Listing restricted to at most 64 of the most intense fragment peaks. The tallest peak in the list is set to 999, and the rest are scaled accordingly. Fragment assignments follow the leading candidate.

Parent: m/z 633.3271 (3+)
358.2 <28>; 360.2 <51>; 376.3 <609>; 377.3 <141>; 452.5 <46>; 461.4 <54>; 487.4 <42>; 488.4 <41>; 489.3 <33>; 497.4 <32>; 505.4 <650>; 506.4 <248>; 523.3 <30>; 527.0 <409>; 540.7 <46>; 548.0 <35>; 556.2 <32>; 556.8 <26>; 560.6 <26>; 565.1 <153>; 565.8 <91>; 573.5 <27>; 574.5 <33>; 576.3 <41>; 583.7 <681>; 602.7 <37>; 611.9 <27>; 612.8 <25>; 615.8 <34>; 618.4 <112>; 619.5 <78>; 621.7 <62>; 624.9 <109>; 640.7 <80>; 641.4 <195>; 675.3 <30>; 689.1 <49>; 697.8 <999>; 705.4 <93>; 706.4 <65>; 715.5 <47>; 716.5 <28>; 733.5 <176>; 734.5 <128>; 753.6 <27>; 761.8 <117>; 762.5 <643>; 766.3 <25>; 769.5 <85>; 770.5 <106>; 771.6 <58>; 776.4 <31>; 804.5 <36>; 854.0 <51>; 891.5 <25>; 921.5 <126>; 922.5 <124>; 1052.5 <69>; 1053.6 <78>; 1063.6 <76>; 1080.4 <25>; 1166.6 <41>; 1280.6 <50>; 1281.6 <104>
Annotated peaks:
m/z 376.3: y1+
m/z 505.4: y2+
m/z 618.4: y3+
m/z 733.5: y4+
m/z 705.4: b4+
m/z 921.5: b6+
m/z 461.4: b6++
m/z 1052.5: b7+
m/z 527.0: b7++
m/z 583.7: b8++
m/z 1280.6: b9+
m/z 697.8: b10++
m/z 761.8: b11++
m/z 487.4: y2-H2O+
m/z 715.5: y4-H2O+
m/z 377.3: y1+ iso1
m/z 506.4: y2+ iso1
Hits:
1. [TMT6plex]-SEC[Carbamidomethyl]VSEMLDLEK[TMT6plex] (near certain)
Modified residues: a TMT 6/10/11-plex tag on the N-terminus, carbamidomethylation on C3 and a TMT 6/10/11-plex tag on K12
Chemical formula: C74[13C]8H138N16[15N]2O28S2
Mass error: +0.9 ppm
Explained intensity: 59%
Protein match: Breast cancer metastasis-suppressor 1 (BRMS1, Q9HCU9)
Protein positions: 58-69
Measured neutral mass: 1896.959 Da
Order not fixed by the main ion series: S1-V4, S5-E6

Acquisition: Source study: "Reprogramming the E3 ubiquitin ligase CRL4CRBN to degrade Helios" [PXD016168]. Taxon: Homo sapiens. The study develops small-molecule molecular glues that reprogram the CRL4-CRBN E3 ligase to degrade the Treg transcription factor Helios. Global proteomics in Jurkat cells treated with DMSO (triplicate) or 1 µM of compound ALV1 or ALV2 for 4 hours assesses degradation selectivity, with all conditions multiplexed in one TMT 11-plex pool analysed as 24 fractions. Experimental condition: run type: fraction series; strain: Jurkat; material: cells; health: T-cell acute lymphoblastic leukemia cell line; time: 4 hours; tmt channels: vehicle (DMSO) x3, ALV1 1 µM, ALV2 1 µM; fraction: 17. Proteins were cut into peptides with trypsin. Mass spectrometer Orbitrap Fusion Lumos, fragmentation CID. Fragment tolerance: 0.5 m/z.